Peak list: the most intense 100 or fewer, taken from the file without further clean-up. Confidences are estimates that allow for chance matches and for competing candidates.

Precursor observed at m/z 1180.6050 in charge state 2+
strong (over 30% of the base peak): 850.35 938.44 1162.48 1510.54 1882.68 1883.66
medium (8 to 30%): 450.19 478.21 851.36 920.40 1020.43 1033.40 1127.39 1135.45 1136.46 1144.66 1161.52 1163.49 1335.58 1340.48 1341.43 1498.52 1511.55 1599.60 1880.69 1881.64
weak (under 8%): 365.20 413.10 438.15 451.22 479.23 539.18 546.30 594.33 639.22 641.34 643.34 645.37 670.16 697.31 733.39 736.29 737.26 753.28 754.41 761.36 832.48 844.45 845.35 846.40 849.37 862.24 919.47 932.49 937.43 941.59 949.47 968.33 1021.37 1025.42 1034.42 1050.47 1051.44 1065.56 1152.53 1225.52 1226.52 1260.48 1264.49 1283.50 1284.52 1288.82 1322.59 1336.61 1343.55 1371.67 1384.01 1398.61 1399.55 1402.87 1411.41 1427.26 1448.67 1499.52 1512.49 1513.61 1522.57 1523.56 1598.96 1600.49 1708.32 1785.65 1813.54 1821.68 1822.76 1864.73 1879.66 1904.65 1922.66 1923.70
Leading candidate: HLGGIPWTYAEDAVPTLTPC[+57.0215]R[+6.0201]
Confidence: very likely, 90%
Competing matches: none close
Mods: carbamidomethylation on C20 and a heavy SILAC label on R21
Elemental formula: C100[13C]6H160N28O31S
Calculated mass: 2359.1726 Da
Intensity explained: 54%
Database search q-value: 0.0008
Source protein: Cytochrome b-c1 complex subunit 1, mitochondrial (UQCRC1, P31930)
Species: Homo sapiens
Order not fixed by the main ion series: H1-G4, T16-L17, P19-R21
Peak labels: 365.20 b4, 438.15 y3, 450.19 a5, 478.21 b5, 479.23 b5 M+1, 539.18 y4, 733.39 a7, 736.29 y6-NH3, 753.28 y6, 761.36 b7, 844.45 b8-H2O, 850.35 y7, 851.36 y7 M+1, 862.24 b8, 949.47 y8, 1020.43 y9, 1021.37 y9 M+1, 1025.42 b9, 1135.45 y10, 1225.52 b11, 1226.52 b11 M+1, 1264.49 y11, 1322.59 b12-H2O, 1335.58 y12, 1336.61 y12 M+1, 1340.48 b12, 1341.43 b12 M+1, 1411.41 b13, 1498.52 y13, 1499.52 y13 M+1, 1510.54 b14, 1511.55 b14 M+1, 1599.60 y14, 1600.49 y14 M+1, 1785.65 y15, 1821.68 b17, 1822.76 b17 M+1, 1864.73 y16-H2O, 1882.68 y16, 1883.66 y16 M+1

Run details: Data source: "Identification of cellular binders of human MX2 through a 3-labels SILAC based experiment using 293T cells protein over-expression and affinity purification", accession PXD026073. Sample: Homo sapiens. Sample details: strain: 293T; material: cell lysate; extract: streptavidin affinity purification. Protease used: trypsin. The mass spectrometer used for acquisition was LTQ Orbitrap Velos. The fragment scans are low resolution (about ±0.5 m/z).